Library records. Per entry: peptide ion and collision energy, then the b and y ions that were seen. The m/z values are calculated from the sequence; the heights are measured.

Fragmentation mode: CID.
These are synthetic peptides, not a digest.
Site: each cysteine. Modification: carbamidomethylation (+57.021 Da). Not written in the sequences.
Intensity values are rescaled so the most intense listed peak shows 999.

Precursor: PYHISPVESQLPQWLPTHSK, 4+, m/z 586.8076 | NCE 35
199.59 30 b3²⁺
228.13 10 y6³⁺
234.14 20 y2
261.12 30 b2
285.16 110 y5²⁺
299.65 170 b5²⁺
332.85 30 y8³⁺
341.70 60 y6²⁺
348.18 270 b6²⁺
371.20 10 y3
398.18 500 b3
402.89 10 y10³⁺
434.74 60 y7²⁺
445.58 50 y11³⁺
462.23 330 b8²⁺
472.25 30 y4
474.59 120 y12³⁺
498.77 50 y8²⁺
505.75 170 b9²⁺
511.27 180 b4
517.60 20 y13³⁺
547.29 879 y9²⁺
569.30 979 y5
598.30 350 b5
603.84 240 y10²⁺
611.99 140 y16³⁺
626.32 280 b11²⁺
649.68 20 y17³⁺
667.86 140 y11²⁺
674.85 20 b12²⁺
682.39 120 y6
704.36 30 b18³⁺
711.38 619 y12²⁺
733.37 20 b19³⁺
738.88 220 b13²⁺
749.72 30 y19³⁺
775.90 999 y13²⁺
794.42 150 b7
825.44 80 y14²⁺
831.92 110 b14²⁺
868.47 120 y7
873.96 340 y15²⁺
888.46 50 b15²⁺
917.48 20 y16²⁺
923.46 60 b8
987.51 10 b17²⁺
996.53 30 y8
1010.49 20 b9
1093.58 50 y9
1138.55 10 b10
1251.64 20 b11

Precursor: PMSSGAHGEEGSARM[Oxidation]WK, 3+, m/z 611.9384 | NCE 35
229.10 40 b2
316.13 20 b3
426.21 30 y7²⁺
490.73 40 y8²⁺
492.20 10 b10²⁺
531.22 10 b6
583.77 50 y10²⁺
599.74 110 b13²⁺
652.30 50 y11²⁺
668.28 20 b7
687.81 20 y12²⁺
716.33 80 y13²⁺
751.31 20 b15²⁺
759.84 120 y14²⁺
794.40 90 y6
803.36 999 y15²⁺
844.35 30 b16²⁺
851.42 10 y7
854.35 20 b9
868.88 210 y16²⁺
983.39 10 b10

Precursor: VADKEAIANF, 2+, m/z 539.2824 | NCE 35
166.09 90 y1
171.11 70 b2
280.13 290 y2
286.14 30 b3
351.17 400 y3
399.72 50 b8²⁺
414.23 40 b4
454.23 20 y8²⁺
456.74 519 b9²⁺
464.25 220 y4
489.75 30 y9²⁺
614.31 310 b6
664.33 40 y6
727.40 999 b7
792.43 40 y7
798.44 569 b8
907.45 270 y8
912.48 260 b9
978.49 30 y9

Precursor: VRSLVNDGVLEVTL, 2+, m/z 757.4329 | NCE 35
233.15 77 y2
256.18 22 b2
332.22 66 y3
343.21 55 b3
421.23 11 b8²⁺
456.29 66 b4
461.26 77 y4
470.76 44 b9²⁺
527.31 77 b10²⁺
555.36 198 b5
574.34 198 y5
591.83 626 b11²⁺
641.36 560 b12²⁺
669.40 198 b6
673.41 88 y6
691.89 999 b13²⁺
707.90 66 y13²⁺
730.43 209 y7
784.43 165 b7
841.45 66 b8
845.46 44 y8
940.52 428 b9
959.50 110 y9
1053.61 307 b10
1058.57 33 y10
1171.66 11 y11
1182.65 417 b11
1258.69 22 y12
1281.72 439 b12